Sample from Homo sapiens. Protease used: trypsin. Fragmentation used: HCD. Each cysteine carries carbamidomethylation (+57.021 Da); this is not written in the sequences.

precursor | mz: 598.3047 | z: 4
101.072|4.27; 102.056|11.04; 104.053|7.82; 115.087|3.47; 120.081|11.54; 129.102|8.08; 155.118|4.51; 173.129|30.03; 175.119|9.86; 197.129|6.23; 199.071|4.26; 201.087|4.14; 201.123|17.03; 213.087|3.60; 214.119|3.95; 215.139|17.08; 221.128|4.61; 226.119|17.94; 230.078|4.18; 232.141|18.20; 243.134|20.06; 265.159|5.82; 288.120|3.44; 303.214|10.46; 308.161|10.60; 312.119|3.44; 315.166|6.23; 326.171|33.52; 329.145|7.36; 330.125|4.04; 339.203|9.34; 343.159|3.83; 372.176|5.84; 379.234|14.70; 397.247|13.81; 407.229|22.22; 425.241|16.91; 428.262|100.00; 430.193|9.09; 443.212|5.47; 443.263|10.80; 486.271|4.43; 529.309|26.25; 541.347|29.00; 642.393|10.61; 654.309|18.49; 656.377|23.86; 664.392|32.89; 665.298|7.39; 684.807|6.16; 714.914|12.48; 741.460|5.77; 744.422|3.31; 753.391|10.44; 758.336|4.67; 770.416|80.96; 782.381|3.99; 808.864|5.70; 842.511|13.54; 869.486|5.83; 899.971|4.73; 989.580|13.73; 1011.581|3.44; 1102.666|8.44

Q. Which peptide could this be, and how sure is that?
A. IEEAMDGSETPQLFTVLPEKR (99%)

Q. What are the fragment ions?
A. 101.072 is Imm-Q, 102.056 is Imm-E, 104.053 is Imm-M, 120.081 is Imm-F, 175.119 is y1, 215.139 is a2, 243.134 is b2, 265.159 is y4²⁺, 303.214 is y2, 339.203 is int(PQL), 372.176 is b3, 443.212 is b4, 443.263 is y11³⁺, 486.271 is int(PQLF), 529.309 is y4, 642.393 is y5, 664.392 is y11²⁺, 714.914 is y12²⁺, 741.460 is y6, 842.511 is y7, 899.971 is y16-H2O²⁺, 989.580 is y8, 1102.666 is y9

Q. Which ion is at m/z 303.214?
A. m/z 303.214, ion y2, the last 2 residues (KR), charge 1+.